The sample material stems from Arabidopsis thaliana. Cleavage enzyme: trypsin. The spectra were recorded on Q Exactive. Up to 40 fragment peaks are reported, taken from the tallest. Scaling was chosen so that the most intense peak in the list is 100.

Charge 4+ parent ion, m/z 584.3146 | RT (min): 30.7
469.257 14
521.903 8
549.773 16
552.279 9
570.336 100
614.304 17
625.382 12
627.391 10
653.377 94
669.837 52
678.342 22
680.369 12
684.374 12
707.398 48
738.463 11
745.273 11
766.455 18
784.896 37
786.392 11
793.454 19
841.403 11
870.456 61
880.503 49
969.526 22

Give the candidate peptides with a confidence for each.
PTRNIAIGGVQEEVYHPNALR
Estimated confidence: 99%

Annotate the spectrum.
570.336 (y5); 653.377 (b6); 870.456 (y7); 669.837 (y11-NH3++); 880.503 (b9); 707.398 (y6); 784.896 (y14++); 969.526 (y8); 678.342 (y11++); 766.455 (b7); 614.304 (y10++); 469.257 (b4); 625.382 (a6); 738.463 (a7)

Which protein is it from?
Aquaporin TIP1-2 (TIP1-2, Q41963), residues 2 to 22.

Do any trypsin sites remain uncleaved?
1, on the C-terminal side of R3.